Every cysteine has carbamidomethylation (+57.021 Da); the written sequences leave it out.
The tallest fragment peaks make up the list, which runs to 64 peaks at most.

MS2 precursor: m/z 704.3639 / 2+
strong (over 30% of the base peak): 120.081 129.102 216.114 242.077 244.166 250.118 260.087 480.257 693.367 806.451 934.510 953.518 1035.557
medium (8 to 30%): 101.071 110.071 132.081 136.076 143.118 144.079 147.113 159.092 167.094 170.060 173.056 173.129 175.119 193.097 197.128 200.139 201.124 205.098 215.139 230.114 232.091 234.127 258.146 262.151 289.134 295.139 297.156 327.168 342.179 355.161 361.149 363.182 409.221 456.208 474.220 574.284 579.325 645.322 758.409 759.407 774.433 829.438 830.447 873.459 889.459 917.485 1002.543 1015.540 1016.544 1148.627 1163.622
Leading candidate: DGSLTQLNVAFSR 99%
Modifications: none
Chemical formula: C60H98N18O21
Theoretical neutral mass: 1406.7154 Da
Error: -1.5 ppm
Intensity explained: 52%
Backbone bonds with an ion: 11 of 12
Neutral mass: 1406.713 Da
Residues the ladder does not order: D1-G2
Ions assigned: y1 at 175.119 | y2 at 262.151 | y3 at 409.221 | y4 at 480.257 | y5 at 579.325 | y6 at 693.367 | y7 at 806.451 | y8 at 934.510 | y9 at 1035.557 | b2 at 173.056 | b3 at 260.087 | b5 at 474.220 | y8-NH3 at 917.485 | b3-H2O at 242.077 | b4-H2O at 355.161 | b5-H2O at 456.208 | a3 at 232.091 | int(SL-CO) at 173.129 | int(LT-H2O) at 197.128 | int(SL) at 201.124 | int(LT) at 215.139 | int(TQ) at 230.114 | int(GSL) at 258.146 | imm Q at 101.071 | imm F at 120.081

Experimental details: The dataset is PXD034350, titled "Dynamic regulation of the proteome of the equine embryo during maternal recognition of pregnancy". Sample: Equus caballus. Sample conditions: material: embryo (conceptus). The proteins were cleaved with trypsin. Setup: Q Exactive HF, HCD.